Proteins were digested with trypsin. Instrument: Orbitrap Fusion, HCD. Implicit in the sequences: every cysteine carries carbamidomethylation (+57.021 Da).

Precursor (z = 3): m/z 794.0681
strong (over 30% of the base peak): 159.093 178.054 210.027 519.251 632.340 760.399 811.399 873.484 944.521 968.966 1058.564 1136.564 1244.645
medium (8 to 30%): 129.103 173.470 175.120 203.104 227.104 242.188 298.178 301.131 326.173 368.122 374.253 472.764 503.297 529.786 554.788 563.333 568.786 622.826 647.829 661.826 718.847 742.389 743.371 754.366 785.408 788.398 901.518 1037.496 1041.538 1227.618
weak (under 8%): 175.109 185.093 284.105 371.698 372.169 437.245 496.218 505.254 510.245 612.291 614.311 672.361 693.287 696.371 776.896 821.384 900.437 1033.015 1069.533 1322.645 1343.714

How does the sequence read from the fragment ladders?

The precursor at m/z 794.0681 with charge 3+ has a neutral mass of 2379.182 Da.

Take water plus a proton (19.018) as the start and read the y series from the C-terminus:
y1 175.120: +156.102 = R
y3 374.253: +199.133 = a gap that could be A + K
y4 503.297: +129.044 = E
y5 632.340: +129.043 = E
y6 760.399: +128.059 = Q
y7 873.484: +113.085 = L/I
y8 944.521: +71.037 = A
y9 1058.564: +114.043 = N
y10 1244.645: +186.081 = W
y11 1343.714: +99.069 = V
Remainder from the last y ion to MH+: 1036.48 = an unresolved gap

b series (read from the N-terminus; start 1.007, a proton):
b2 203.104: +202.097 = a gap that could be A + M, or T + T
b ion 696.371: +493.267 = an unresolved gap
b ion 811.399: +115.028 = D
b ion 1037.496: +226.097 = a gap that could be E + P
b ion 1136.564: +99.068 = V
b ion 1322.645: +186.081 = W

These singly charged ions give only part of the sequence: <gap 202.097><gap 493.267>D<gap 226.097>VWNALQEE<gap 199.133>R. Leu and Ile weigh the same, so both are written L.

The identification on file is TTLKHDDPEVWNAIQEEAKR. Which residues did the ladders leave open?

202.097 Da is TT, whose residues add up to 202.095.
493.267 Da is LKHD, whose residues add up to 493.265.
226.097 Da is PE, whose residues add up to 226.095.
199.133 Da is AK, whose residues add up to 199.132.
The peptide's calculated mass is 2379.182 Da.

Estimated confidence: confident, 99%
Fragment annotation:
y1+ 175.120
y3+ 374.253
y4+ 503.297
y5+ 632.340
y6+ 760.399
y7+ 873.484
y7++ 437.245
y8+ 944.521
y8++ 472.764
y9+ 1058.564
y9++ 529.786
y10+ 1244.645
y10++ 622.826
y11+ 1343.714
y11++ 672.361
y13++ 785.408
y15++ 900.437
y16++ 968.966
y17++ 1033.015
b2+ 203.104
b6+ 696.371
b7+ 811.399
b9+ 1037.496
b9++ 519.251
b10+ 1136.564
b10++ 568.786
b11+ 1322.645
b11++ 661.826
b12++ 718.847
b13++ 754.366
y6-H2O+ 742.389
y6-NH3+ 743.371
y6-H2O++ 371.698
y9-NH3+ 1041.538
y10-NH3+ 1227.618
y10-NH3++ 614.311
y13-NH3++ 776.896
b2-H2O+ 185.093
b3-H2O+ 298.178
b5-H2O+ 563.333
b9-H2O++ 510.245
a2+ 175.109
precursor-NH3+++ 788.398
int. PE 227.104
int. LK 242.188
int. WN 301.131
int. PEV 326.173
int. HDD 368.122
int. WNA 372.169
int. KHDD 496.218
Imm-W 159.093